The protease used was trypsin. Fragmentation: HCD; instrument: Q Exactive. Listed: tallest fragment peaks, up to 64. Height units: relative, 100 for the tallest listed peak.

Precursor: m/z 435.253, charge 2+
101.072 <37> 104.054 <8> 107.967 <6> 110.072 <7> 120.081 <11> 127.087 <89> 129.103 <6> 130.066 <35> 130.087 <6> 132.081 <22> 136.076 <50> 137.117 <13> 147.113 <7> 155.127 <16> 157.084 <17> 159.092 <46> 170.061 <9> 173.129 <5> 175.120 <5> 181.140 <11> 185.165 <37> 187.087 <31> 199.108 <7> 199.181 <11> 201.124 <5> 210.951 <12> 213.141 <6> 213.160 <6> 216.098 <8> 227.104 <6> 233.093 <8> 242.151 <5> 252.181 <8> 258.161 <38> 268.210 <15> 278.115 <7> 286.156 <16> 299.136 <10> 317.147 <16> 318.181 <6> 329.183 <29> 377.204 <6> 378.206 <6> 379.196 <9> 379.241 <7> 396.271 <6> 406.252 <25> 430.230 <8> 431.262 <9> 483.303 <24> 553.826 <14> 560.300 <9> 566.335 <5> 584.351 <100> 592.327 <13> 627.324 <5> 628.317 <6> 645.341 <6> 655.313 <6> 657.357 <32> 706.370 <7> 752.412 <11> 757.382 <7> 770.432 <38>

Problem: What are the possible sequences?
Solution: VWTSQLK[Label:13C(6)15N(2)] - 99%

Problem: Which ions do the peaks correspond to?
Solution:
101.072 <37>[Q immonium] 104.054 <8>[unassigned] 107.967 <6>[unassigned] 110.072 <7>[unassigned] 120.081 <11>[unassigned] 127.087 <89>[unassigned] 129.103 <6>[unassigned] 130.066 <35>[unassigned] 130.087 <6>[unassigned] 132.081 <22>[unassigned] 136.076 <50>[unassigned] 137.117 <13>[y(1)-H2O] 147.113 <7>[unassigned] 155.127 <16>[y(1)] 157.084 <17>[unassigned] 159.092 <46>[W immonium] 170.061 <9>[unassigned] 173.129 <5>[unassigned] 175.120 <5>[unassigned] 181.140 <11>[unassigned] 185.165 <37>[unassigned] 187.087 <31>[unassigned] 199.108 <7>[unassigned] 199.181 <11>[unassigned] 201.124 <5>[unassigned] 210.951 <12>[unassigned] 213.141 <6>[unassigned] 213.160 <6>[unassigned] 216.098 <8>[unassigned] 227.104 <6>[unassigned] 233.093 <8>[unassigned] 242.151 <5>[unassigned] 252.181 <8>[unassigned] 258.161 <38>[a(2)] 268.210 <15>[y(2)] 278.115 <7>[unassigned] 286.156 <16>[b(2)] 299.136 <10>[internal-TSQ-H2O] 317.147 <16>[internal-TSQ] 318.181 <6>[unassigned] 329.183 <29>[internal-SQL] 377.204 <6>[y(6)-NH3^2+] 378.206 <6>[unassigned] 379.196 <9>[unassigned] 379.241 <7>[y(3)-NH3] 396.271 <6>[y(3)] 406.252 <25>[unassigned] 430.230 <8>[internal-TSQL] 431.262 <9>[unassigned] 483.303 <24>[y(4)] 553.826 <14>[unassigned] 560.300 <9>[unassigned] 566.335 <5>[y(5)-H2O] 584.351 <100>[y(5)] 592.327 <13>[unassigned] 627.324 <5>[unassigned] 628.317 <6>[unassigned] 645.341 <6>[unassigned] 655.313 <6>[unassigned] 657.357 <32>[unassigned] 706.370 <7>[unassigned] 752.412 <11>[y(6)-H2O] 757.382 <7>[unassigned] 770.432 <38>[y(6)]

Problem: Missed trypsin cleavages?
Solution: The peptide contains none.

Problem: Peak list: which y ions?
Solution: y1, y2, y3, y4, y5 and y6.

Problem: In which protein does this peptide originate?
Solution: 6-phosphofructo-2-kinase/fructose-2,6-bisphosphatase 2 (PFKFB2, O60825), residues 299 to 305 (shared; other genes: 1).

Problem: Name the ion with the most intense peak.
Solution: The peak at m/z 584.351 comes from y(5), that is, the last 5 residues (TSQLK), charge 1+.